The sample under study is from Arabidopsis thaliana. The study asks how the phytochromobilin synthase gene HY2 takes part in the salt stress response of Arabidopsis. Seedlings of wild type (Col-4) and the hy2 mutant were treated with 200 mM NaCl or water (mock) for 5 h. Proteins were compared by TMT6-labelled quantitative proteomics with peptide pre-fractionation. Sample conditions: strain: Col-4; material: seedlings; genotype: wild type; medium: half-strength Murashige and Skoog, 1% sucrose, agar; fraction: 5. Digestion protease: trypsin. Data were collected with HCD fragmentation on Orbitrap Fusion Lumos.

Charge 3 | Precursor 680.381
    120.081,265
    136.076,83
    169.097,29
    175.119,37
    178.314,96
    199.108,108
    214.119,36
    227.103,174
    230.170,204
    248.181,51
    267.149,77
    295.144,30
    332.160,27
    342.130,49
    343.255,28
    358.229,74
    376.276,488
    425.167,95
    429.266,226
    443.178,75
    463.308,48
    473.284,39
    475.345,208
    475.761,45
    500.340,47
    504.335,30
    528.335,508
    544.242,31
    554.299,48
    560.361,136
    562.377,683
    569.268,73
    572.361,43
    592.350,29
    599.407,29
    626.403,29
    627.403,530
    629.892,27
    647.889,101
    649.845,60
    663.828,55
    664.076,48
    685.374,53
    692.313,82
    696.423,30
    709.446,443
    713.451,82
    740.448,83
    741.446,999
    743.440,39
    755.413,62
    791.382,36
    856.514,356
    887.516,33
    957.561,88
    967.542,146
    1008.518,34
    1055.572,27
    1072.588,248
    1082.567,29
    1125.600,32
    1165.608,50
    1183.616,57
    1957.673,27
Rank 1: [TMT6plex]-QAVVNPEN[Deamidated]TFFSVK[TMT6plex]
Match confidence: firm
Could also be: none
Mods: a TMT 6/10/11-plex tag on the N-terminus, deamidation on N8 and a TMT 6/10/11-plex tag on K14 | Theoretical neutral mass: 2038.1141 Da | Intensity explained: 78% | Bonds covered: 12 of 13 | Observed mass: 2038.121 Da
Identified fragments: 376.28 y1 +K[TMT6plex], 475.35 y2 +V, 562.38 y3 +S, 709.45 y4 +F, 856.51 y5 +F, 957.56 y6 +T, 1072.59 y7 +N[Deamidated], 649.85 y9++ +PE, 358.23 b1 +[TMT6plex]-Q, 429.27 b2 +A, 528.34 b3 +V, 627.40 b4 +V, 741.45 b5 +N, 967.54 b7 +PE, 1082.57 b8 +N[Deamidated], 1183.62 b9 +T, 1165.61 b9-H2O, 500.34 a3, 599.41 a4, 713.45 a5, 199.11 internal PE-CO, 214.12 internal VN, 227.10 internal PE, 267.15 internal FF-CO, 295.14 internal FF, 342.13 internal PEN[Deamidated], 443.18 internal PEN[Deamidated]T, 120.08 Imm-F, 230.17 intact tag